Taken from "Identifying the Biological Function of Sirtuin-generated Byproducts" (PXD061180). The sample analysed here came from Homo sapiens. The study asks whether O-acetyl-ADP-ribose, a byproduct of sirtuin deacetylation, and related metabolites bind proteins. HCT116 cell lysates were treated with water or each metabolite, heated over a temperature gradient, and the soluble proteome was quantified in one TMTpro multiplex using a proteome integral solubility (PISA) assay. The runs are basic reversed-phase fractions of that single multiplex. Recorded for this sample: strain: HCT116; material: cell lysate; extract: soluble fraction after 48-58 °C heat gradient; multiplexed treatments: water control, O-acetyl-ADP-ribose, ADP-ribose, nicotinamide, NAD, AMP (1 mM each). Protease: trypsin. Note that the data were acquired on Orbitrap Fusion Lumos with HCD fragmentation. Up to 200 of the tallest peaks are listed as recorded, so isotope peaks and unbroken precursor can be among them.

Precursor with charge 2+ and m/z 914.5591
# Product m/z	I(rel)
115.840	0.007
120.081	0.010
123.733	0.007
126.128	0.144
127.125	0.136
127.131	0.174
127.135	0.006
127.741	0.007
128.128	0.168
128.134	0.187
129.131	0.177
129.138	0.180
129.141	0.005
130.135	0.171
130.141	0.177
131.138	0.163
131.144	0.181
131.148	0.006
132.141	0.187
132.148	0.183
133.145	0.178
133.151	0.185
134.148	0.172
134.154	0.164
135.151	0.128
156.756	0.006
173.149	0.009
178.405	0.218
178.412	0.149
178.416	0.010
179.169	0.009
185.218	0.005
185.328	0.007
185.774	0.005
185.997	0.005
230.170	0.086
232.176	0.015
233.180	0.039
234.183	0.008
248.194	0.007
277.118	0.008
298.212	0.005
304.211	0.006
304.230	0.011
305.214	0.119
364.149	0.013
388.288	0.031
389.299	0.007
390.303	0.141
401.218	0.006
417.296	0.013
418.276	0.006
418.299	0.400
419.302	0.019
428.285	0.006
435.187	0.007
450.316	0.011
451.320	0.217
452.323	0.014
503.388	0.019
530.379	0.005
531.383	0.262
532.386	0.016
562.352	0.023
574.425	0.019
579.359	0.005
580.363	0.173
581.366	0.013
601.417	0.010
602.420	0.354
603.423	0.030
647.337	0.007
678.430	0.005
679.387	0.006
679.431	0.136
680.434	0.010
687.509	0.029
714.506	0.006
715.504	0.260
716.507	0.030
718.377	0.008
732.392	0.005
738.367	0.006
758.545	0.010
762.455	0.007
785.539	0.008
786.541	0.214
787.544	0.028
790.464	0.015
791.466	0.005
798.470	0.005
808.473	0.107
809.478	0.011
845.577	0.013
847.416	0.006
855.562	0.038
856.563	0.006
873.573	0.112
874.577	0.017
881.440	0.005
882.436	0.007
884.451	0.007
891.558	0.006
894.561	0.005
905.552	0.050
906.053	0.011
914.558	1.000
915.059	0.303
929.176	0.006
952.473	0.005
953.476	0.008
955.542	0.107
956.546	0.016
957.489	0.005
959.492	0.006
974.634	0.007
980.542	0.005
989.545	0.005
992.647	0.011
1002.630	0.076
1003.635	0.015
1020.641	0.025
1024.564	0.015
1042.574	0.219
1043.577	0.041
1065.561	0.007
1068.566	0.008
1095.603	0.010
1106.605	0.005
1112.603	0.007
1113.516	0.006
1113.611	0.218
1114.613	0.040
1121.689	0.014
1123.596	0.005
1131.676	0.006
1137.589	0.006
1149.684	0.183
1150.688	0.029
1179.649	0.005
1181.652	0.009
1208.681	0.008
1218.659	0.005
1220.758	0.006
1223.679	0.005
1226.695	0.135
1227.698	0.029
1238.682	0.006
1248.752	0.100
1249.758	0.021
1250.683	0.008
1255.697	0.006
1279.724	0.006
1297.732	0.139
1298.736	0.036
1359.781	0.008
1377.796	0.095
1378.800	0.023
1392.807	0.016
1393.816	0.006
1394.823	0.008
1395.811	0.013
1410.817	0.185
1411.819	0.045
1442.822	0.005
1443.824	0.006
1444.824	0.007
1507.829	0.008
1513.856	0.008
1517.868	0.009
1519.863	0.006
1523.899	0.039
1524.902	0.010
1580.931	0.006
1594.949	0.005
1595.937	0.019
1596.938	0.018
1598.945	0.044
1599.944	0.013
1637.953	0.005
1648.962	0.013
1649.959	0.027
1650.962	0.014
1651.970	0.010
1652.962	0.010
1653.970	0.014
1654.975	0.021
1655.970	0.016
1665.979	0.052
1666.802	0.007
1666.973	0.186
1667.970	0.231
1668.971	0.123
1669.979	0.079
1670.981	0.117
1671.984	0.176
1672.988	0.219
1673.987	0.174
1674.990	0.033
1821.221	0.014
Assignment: [+304.2071]-ILALASFEVEK[+304.2071] - 99%
Modifications: a TMTpro tag on the N-terminus and a TMTpro tag on K11 | Molecular formula: C73[13C]14H144N14[15N]4O23 | Theoretical neutral mass: 1827.1003 Da | Precursor error: +1.8 ppm | Matched intensity: 77% | Cleavages seen: 10 of 10 | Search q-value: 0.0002 | From protein: Protein LZIC (LZIC, Q8WZA0) | Neutral mass: 1827.104 Da | Stretches of unproven order: none
Identified fragments: 120.081 imm F; 126.128 reporter ion; 127.125 reporter ion; 127.131 reporter ion; 127.135 reporter ion; 128.128 reporter ion; 128.134 reporter ion; 129.131 reporter ion; 129.138 reporter ion; 129.141 reporter ion; 130.135 reporter ion; 130.141 reporter ion; 131.138 reporter ion; 131.144 reporter ion; 131.148 reporter ion; 132.141 reporter ion; 132.148 reporter ion; 133.145 reporter ion; 133.151 reporter ion; 134.148 reporter ion; 134.154 reporter ion; 135.151 reporter ion; 277.118 FE internal; 298.212 LAL internal; 305.214 intact tag; 364.149 SFE internal; 390.303 a1; 418.299 b1; 419.302 b1 iso1; 435.187 ASFE internal; 451.320 y1; 452.323 y1 iso1; 503.388 a2; 531.383 b2; 532.386 b2 iso1; 562.352 y2-18; 574.425 a3; 580.363 y2; 581.366 y2 iso1; 602.420 b3; 603.423 b3 iso1; 679.431 y3; 680.434 y3 iso1; 687.509 a4; 715.504 b4; 716.507 b4 iso1; 758.545 a5; 786.541 b5; 787.544 b5 iso1; 790.464 y4-18; 791.466 y4-18 iso1; 808.473 y4; 809.478 y4 iso1; 845.577 a6; 855.562 b6-18; 856.563 b6-18 iso1; 873.573 b6; 874.577 b6 iso1; 905.552 prec-18(2+); 906.053 prec-18(2+) iso1; 914.558 prec(2+); 915.059 prec(2+) iso1; 955.542 y5; 956.546 y5 iso1; 992.647 a7; 1002.630 b7-18; 1003.635 b7-18 iso1; 1020.641 b7; 1024.564 y6-18; 1042.574 y6; 1043.577 y6 iso1; 1095.603 y7-18; 1113.611 y7; 1114.613 y7 iso1; 1121.689 a8; 1131.676 b8-18; 1149.684 b8; 1150.688 b8 iso1; 1208.681 y8-18; 1220.758 a9; 1226.695 y8; 1227.698 y8 iso1; 1248.752 b9; 1249.758 b9 iso1; 1279.724 y9-18; 1297.732 y9; 1298.736 y9 iso1; 1359.781 b10-18; 1377.796 b10; 1378.800 b10 iso1; 1392.807 y10-18; 1393.816 y10-18 iso1; 1394.823 y10-18 iso2; 1410.817 y10; 1411.819 y10 iso1